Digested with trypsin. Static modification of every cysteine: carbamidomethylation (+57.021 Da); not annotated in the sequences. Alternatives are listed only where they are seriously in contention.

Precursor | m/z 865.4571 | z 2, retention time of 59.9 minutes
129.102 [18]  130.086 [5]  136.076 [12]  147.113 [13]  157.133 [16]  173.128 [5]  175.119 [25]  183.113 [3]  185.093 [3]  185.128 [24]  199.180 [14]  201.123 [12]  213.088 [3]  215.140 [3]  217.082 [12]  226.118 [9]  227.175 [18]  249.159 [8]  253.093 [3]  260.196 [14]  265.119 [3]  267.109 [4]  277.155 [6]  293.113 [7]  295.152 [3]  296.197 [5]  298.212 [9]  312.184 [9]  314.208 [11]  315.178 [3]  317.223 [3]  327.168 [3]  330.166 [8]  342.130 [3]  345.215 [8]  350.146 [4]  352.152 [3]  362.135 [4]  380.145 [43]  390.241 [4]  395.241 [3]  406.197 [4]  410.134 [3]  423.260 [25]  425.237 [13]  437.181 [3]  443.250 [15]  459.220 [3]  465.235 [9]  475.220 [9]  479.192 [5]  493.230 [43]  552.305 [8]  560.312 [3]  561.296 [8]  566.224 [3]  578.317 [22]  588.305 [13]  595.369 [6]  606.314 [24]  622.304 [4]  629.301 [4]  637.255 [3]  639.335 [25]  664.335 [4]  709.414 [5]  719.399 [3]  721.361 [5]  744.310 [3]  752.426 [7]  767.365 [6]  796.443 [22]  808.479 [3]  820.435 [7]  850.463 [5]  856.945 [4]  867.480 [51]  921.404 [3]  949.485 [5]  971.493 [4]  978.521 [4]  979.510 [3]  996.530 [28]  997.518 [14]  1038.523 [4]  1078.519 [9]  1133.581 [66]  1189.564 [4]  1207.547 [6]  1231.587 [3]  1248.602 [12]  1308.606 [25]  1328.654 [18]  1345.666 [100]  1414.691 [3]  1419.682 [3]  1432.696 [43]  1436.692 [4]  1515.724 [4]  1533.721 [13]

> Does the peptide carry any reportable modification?
No, there is none to report.

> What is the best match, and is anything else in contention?
ALLSPDHEASNGLIHR
Confidence in the match: 90%
Other possibilities: none close

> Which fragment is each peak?
| m/z | ion |
|---|---|
| 1345.67 | y12 |
| 1133.58 | y10 |
| 867.48 | y8 |
| 1432.70 | y13 |
| 996.53 | y9 |
| 175.12 | y1 |
| 185.13 | b2 |
| 796.44 | y7 |
| 227.18 | int(LL) |
| 157.13 | a2 |
| 199.18 | int(LL-CO) |
| 425.24 | y8-H2O++ |
| 1248.60 | y11 |
| 201.12 | int(LS) |
| 314.21 | int(LLS) |
| 298.21 | b3 |
| 595.37 | y5 |
| 173.13 | int(LS-CO) |
| 479.19 | int(PDHE) |
| 296.20 | int(LLS-H2O) |
| 709.41 | y6 |
| 350.15 | int(PDH) |
| 267.11 | int(HE) |
| 978.52 | y9-H2O |
| 664.34 | y12-H2O++ |
| 856.95 | precursor-NH3++ |
| 183.11 | int(LS-H2O) |
| 295.15 | y2-NH3 |
| 213.09 | int(PD) |
| 253.09 | int(DH) |
| 185.09 | int(SP) |
| 1231.59 | y11-NH3 |
| 437.18 | int(SPDH) |
| 637.26 | int(PDHEAS) |
| 1414.69 | y13-H2O |

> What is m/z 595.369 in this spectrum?
m/z 595.369 represents y5, namely the last 5 residues (GLIHR), charge 1+.

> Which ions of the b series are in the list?
b2 and b3.

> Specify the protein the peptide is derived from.
Transforming growth factor-beta-induced protein ig-h3 (A0A3Q0KT37), residues 195 to 210.

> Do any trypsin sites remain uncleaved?
There are none.